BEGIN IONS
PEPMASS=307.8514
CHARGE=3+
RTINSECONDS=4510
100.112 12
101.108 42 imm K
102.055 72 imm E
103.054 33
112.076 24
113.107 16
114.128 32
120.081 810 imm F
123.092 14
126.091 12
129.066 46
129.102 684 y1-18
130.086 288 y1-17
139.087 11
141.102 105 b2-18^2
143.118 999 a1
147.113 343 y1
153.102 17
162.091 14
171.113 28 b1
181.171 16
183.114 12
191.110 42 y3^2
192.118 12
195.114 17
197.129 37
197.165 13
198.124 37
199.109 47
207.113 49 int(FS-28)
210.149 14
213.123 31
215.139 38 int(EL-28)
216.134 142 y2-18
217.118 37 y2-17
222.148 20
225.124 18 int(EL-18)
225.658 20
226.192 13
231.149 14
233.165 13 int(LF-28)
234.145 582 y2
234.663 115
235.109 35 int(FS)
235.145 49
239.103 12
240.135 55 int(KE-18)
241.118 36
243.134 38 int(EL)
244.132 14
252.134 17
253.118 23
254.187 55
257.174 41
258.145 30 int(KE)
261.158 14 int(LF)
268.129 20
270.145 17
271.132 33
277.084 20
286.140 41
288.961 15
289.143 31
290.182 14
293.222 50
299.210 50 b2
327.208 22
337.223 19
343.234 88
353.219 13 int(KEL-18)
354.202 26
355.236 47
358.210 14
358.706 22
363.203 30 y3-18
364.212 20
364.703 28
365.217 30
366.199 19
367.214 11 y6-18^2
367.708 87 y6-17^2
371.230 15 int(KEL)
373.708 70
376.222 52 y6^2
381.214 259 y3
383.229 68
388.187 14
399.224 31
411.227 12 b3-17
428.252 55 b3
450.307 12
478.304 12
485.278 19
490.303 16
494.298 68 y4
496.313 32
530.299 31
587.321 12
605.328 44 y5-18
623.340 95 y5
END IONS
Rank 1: [+57.0215]-IKELFSK
Estimated probability: 0.90
PTMs: carbamidomethylation on the N-terminus
Elemental formula: C43H72N10O12
Monoisotopic mass: 920.5331 Da
Matched intensity: 75%
Backbone bonds with an ion: 6 of 6
Organism: Homo sapiens
Order not shown by the fragments: none

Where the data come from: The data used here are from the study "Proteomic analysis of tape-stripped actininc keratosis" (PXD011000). The sample is from Homo sapiens. Sample conditions: material: skin stratum corneum (tape strip); clinical group: actinic keratosis lesion. The protease used was trypsin. Tandem mass spectra were obtained on Q Exactive by means of HCD fragmentation.